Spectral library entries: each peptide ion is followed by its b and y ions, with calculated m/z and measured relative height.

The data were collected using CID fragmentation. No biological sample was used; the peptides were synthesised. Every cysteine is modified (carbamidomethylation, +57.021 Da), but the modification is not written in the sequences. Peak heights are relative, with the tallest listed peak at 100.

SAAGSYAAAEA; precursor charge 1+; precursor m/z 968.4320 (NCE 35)
pk 432.209 4 y5
pk 537.230 5 b6
pk 595.272 2 y6
pk 608.267 8 b7
pk 679.305 19 b8
pk 739.326 2 y8
pk 750.342 36 b9
pk 810.363 9 y9
pk 879.384 100 b10
pk 881.400 4 y10

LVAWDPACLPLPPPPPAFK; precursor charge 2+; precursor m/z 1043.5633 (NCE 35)
pk 470.276 3 b4
pk 559.324 7 y5
pk 585.303 20 b5
pk 656.377 15 y6
pk 682.356 2 b6
pk 751.415 35 y14^2+
pk 753.429 19 y7
pk 808.929 9 y15^2+
pk 850.482 100 y8
pk 901.969 26 y16^2+
pk 913.424 14 b8
pk 937.487 27 y17^2+
pk 963.566 4 y9
pk 987.021 1 y18^2+
pk 1026.508 51 b9
pk 1060.619 77 y10
pk 1123.560 2 b10
pk 1173.703 19 y11
pk 1236.645 64 b11
pk 1333.734 16 y12
pk 1404.771 3 y13
pk 1430.750 6 b13
pk 1501.824 81 y14
pk 1527.803 4 b14
pk 1616.850 21 y15
pk 1792.945 2 b17

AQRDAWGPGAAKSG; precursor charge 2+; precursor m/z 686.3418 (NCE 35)
pk 200.103 3 b2
pk 291.166 7 y3
pk 356.204 5 b3
pk 362.203 7 y4
pk 393.188 1 b7^2+
pk 433.241 4 y5
pk 441.714 5 b8^2+
pk 451.230 2 y10^2+
pk 470.225 9 b9^2+
pk 471.231 28 b4
pk 490.262 2 y6
pk 505.744 12 b10^2+
pk 508.743 1 y11^2+
pk 541.262 12 b11^2+
pk 542.268 17 b5
pk 587.315 35 y7
pk 605.310 14 b12^2+
pk 644.336 40 y8
pk 648.826 100 b13^2+
pk 650.823 15 y13^2+
pk 728.347 62 b6
pk 785.369 45 b7
pk 830.416 12 y9
pk 882.422 5 b8
pk 901.453 24 y10
pk 939.443 10 b9
pk 1010.480 54 b10
pk 1016.480 5 y11
pk 1081.517 88 b11
pk 1172.581 4 y12
pk 1209.612 2 b12

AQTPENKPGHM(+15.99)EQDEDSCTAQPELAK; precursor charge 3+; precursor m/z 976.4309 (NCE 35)
pk 301.151 3 b3
pk 331.234 4 y3
pk 429.240 2 y8^2+
pk 509.255 3 y9^2+
pk 527.246 2 b5
pk 552.771 2 y10^2+
pk 557.329 69 y5
pk 604.280 3 b11^2+
pk 641.289 3 b6
pk 668.801 13 b12^2+
pk 685.388 9 y6
pk 732.320 4 y13^2+
pk 732.830 10 b13^2+
pk 756.425 14 y7
pk 769.384 4 b7
pk 790.344 21 b14^2+
pk 796.349 2 y14^2+
pk 854.865 18 b15^2+
pk 857.473 13 y8
pk 860.870 1 y15^2+
pk 866.437 2 b8
pk 912.379 44 b16^2+
pk 923.458 6 b9
pk 934.388 3 y16^2+
pk 955.895 84 b17^2+
pk 1002.917 2 y17^2+
pk 1017.503 11 y9
pk 1031.428 1 y18^2+
pk 1035.910 20 b18^2+
pk 1060.517 8 b10
pk 1079.954 40 y19^2+
pk 1086.434 14 b19^2+
pk 1104.535 47 y10
pk 1121.952 13 b20^2+
pk 1144.002 5 y20^2+
pk 1185.982 72 b21^2+
pk 1201.023 19 y21^2+
pk 1207.552 2 b11
pk 1219.562 17 y11
pk 1265.545 4 y22^2+
pk 1299.029 11 b23^2+
pk 1314.071 100 y23^2+
pk 1336.595 1 b12
pk 1348.605 23 y12
pk 1355.571 17 b24^2+
pk 1364.595 30 y24^2+
pk 1391.090 10 b25^2+
pk 1463.632 12 y13
pk 1464.654 6 b13
pk 1591.690 3 y14
pk 1720.733 2 y15
pk 1867.768 1 y16

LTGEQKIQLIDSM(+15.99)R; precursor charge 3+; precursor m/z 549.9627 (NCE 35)
pk 215.139 6 b2
pk 319.152 2 y5^2+
pk 375.694 2 y6^2+
pk 385.724 3 b7^2+
pk 401.203 2 b4
pk 409.186 5 y3
pk 439.724 2 y7^2+
pk 449.753 5 b8^2+
pk 506.295 8 b9^2+
pk 524.213 17 y4
pk 529.262 4 b5
pk 560.313 6 y9^2+
pk 562.837 4 b10^2+
pk 620.351 4 b11^2+
pk 624.342 9 y10^2+
pk 637.297 11 y5
pk 688.864 3 y11^2+
pk 717.375 100 y12^2+
pk 750.381 9 y6
pk 767.898 17 y13^2+
pk 770.441 5 b7
pk 878.440 1 y7
pk 898.499 2 b8
pk 1011.583 2 b9

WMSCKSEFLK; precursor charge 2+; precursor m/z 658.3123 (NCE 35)
pk 260.197 7 y2
pk 318.127 9 b2
pk 376.221 4 y6^2+
pk 405.159 4 b3
pk 407.265 14 y3
pk 455.183 2 b7^2+
pk 456.236 5 y7^2+
pk 499.752 30 y8^2+
pk 528.718 5 b8^2+
pk 536.308 7 y4
pk 565.190 27 b4
pk 585.260 9 b9^2+
pk 623.340 29 y5
pk 693.285 4 b5
pk 751.435 9 y6
pk 780.317 4 b6
pk 909.359 11 b7
pk 911.466 14 y7
pk 998.498 100 y8
pk 1056.428 12 b8
pk 1129.538 7 y9
pk 1169.512 30 b9

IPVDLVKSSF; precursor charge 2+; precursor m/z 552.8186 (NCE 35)
pk 166.086 2 y1
pk 211.144 5 b2
pk 253.118 2 y2
pk 310.213 3 b3
pk 340.150 2 y3
pk 425.239 9 b4
pk 426.763 1 b8^2+
pk 447.750 2 y8^2+
pk 468.245 10 y4
pk 470.279 2 b9^2+
pk 496.277 100 y9^2+
pk 538.324 4 b5
pk 567.314 10 y5
pk 637.392 7 b6
pk 680.398 10 y6
pk 765.487 4 b7
pk 795.425 26 y7
pk 852.519 2 b8
pk 894.493 20 y8
pk 939.551 3 b9
pk 991.546 9 y9

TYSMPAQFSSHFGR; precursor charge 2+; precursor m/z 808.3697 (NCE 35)
pk 265.118 4 b2
pk 352.150 8 b3
pk 379.209 7 y3
pk 483.191 3 b4
pk 516.268 6 y4
pk 518.752 1 y9^2+
pk 567.278 45 y10^2+
pk 580.244 2 b5
pk 603.300 7 y5
pk 619.269 2 b11^2+
pk 632.798 16 y11^2+
pk 651.281 1 b6
pk 676.314 29 y12^2+
pk 690.332 15 y6
pk 692.803 1 b12^2+
pk 721.314 2 b13^2+
pk 757.846 4 y13^2+
pk 779.339 2 b7
pk 837.400 20 y7
pk 926.408 2 b8
pk 965.459 10 y8
pk 1036.496 7 y9
pk 1133.549 100 y10
pk 1237.531 6 b11
pk 1264.589 4 y11
pk 1351.621 8 y12
pk 1384.599 6 b12
pk 1441.620 1 b13

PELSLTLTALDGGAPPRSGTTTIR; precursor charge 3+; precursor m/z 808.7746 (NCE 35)
pk 227.103 2 b2
pk 340.187 10 b3
pk 427.219 4 b4
pk 446.254 2 y8^2+
pk 490.298 3 y4
pk 494.780 4 y9^2+
pk 540.303 6 b5
pk 543.307 49 y10^2+
pk 578.825 6 y11^2+
pk 607.336 6 y12^2+
pk 635.847 44 y13^2+
pk 641.350 8 b6
pk 648.367 2 y6
pk 693.360 24 y14^2+
pk 735.400 3 y7
pk 749.902 40 y15^2+
pk 754.435 8 b7
pk 785.421 43 y16^2+
pk 835.945 62 y17^2+
pk 845.462 4 b17^2+
pk 855.482 6 b8
pk 888.978 7 b18^2+
pk 891.501 5 y8
pk 892.487 48 y18^2+
pk 917.489 4 b19^2+
pk 926.519 5 b9
pk 943.010 100 y19^2+
pk 968.013 4 b20^2+
pk 988.553 5 y9
pk 999.553 33 y20^2+
pk 1018.537 4 b21^2+
pk 1039.603 5 b10
pk 1043.069 47 y21^2+
pk 1069.060 4 b22^2+
pk 1085.606 1 y10
pk 1099.611 66 y22^2+
pk 1125.602 4 b23^2+
pk 1154.630 5 b11
pk 1156.643 4 y11
pk 1164.132 12 y23^2+
pk 1268.673 1 b13
pk 1270.686 2 y13
pk 1339.710 5 b14

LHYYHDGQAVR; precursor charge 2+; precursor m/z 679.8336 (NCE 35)
pk 251.150 33 b2
pk 274.187 1 y2
pk 345.224 2 y3
pk 391.699 6 y7^2+
pk 414.214 41 b3
pk 415.185 5 b6^2+
pk 473.283 2 y4
pk 530.305 36 y5
pk 543.244 2 b9^2+
pk 554.762 30 y9^2+
pk 577.277 12 b4
pk 592.778 2 b10^2+
pk 623.292 53 y10^2+
pk 645.331 21 y6
pk 714.336 8 b5
pk 782.390 45 y7
pk 829.363 20 b6
pk 886.384 1 b7
pk 945.454 57 y8
pk 1014.443 3 b8
pk 1085.480 2 b9
pk 1108.517 100 y9
pk 1184.548 7 b10

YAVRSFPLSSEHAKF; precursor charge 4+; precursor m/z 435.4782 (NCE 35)
pk 166.086 2 y1
pk 183.113 1 y3^2+
pk 211.111 1 y5^3+
pk 235.108 7 b2
pk 251.642 2 y4^2+
pk 294.181 2 y2
pk 334.176 1 b3
pk 339.178 41 y9^3+
pk 362.692 7 b6^2+
pk 365.218 2 y3
pk 388.201 1 y10^3+
pk 403.196 8 y7^2+
pk 411.219 3 b7^2+
pk 417.212 5 y11^3+
pk 459.738 6 y8^2+
pk 469.246 5 y12^3+
pk 490.277 5 b4
pk 502.277 100 y4
pk 508.264 41 y9^2+
pk 525.276 2 b14^3+
pk 525.947 66 y14^3+
pk 554.793 1 b10^2+
pk 625.314 2 y11^2+
pk 718.352 1 y6
pk 724.378 8 b6
pk 805.384 4 y7